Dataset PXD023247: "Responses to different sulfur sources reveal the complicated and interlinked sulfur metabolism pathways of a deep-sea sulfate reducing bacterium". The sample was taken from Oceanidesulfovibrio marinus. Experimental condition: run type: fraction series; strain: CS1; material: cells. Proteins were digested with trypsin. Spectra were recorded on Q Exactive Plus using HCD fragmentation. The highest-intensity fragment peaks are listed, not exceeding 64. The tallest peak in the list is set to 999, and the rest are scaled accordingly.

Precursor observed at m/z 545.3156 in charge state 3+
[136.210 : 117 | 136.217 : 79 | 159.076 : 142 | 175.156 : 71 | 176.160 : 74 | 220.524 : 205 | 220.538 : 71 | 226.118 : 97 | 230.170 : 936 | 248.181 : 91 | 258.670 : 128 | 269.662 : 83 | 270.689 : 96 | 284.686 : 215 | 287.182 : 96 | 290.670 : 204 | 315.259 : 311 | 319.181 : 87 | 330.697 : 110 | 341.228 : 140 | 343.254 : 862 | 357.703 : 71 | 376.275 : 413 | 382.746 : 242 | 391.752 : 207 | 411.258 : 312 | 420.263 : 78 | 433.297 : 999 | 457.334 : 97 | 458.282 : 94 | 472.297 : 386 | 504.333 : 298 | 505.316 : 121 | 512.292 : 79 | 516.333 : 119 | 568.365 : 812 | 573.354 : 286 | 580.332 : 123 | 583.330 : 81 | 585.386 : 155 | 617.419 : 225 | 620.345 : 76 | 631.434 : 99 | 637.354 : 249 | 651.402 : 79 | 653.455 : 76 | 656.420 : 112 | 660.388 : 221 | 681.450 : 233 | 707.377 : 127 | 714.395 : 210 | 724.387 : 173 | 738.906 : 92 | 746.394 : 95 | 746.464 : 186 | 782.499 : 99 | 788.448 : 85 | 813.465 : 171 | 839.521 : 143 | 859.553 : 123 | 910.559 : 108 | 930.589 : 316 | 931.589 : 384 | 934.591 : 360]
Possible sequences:
- [+229.1629]-IPQITGASGM[+15.9949]GK[+229.1629] (confidence 99%)
Modifications: a TMT 6/10/11-plex tag on the N-terminus, oxidation on M10 and a TMT 6/10/11-plex tag on K12
Chemical formula: C65[13C]8H126N16[15N]2O21S
Theoretical neutral mass: 1632.9275 Da
Bond coverage: 10 of 11
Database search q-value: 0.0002
Taxon: Oceanidesulfovibrio marinus
Neutral mass: 1632.925 Da
Order not fixed by the main ion series: P2-Q3
Annotated peaks:
376.275,y1 +K[+229.1629]
433.297,y2 +G
580.332,y3 +M[+15.9949]
290.670,y3^2
637.354,y4 +G
319.181,y4^2
724.387,y5 +S
343.254,b1 +[+229.1629]-I
568.365,b3 +PQ
681.450,b4 +I
782.499,b5 +T
839.521,b6 +G
910.559,b7 +A
516.333,y3-CH4SO
258.670,y3-CH4SO^2
573.354,y4-CH4SO
287.182,y4-CH4SO^2
660.388,y5-CH4SO
788.448,y7-CH4SO
315.259,a1
653.455,a4
230.170,cleaved tag
Probably mixed in: [+229.1629]-QINEVLSDEK[+229.1629], 3+, precursor 544.98. Ions: y2 505.316, y3 620.345, y4 707.377, b4 714.395, b5 813.465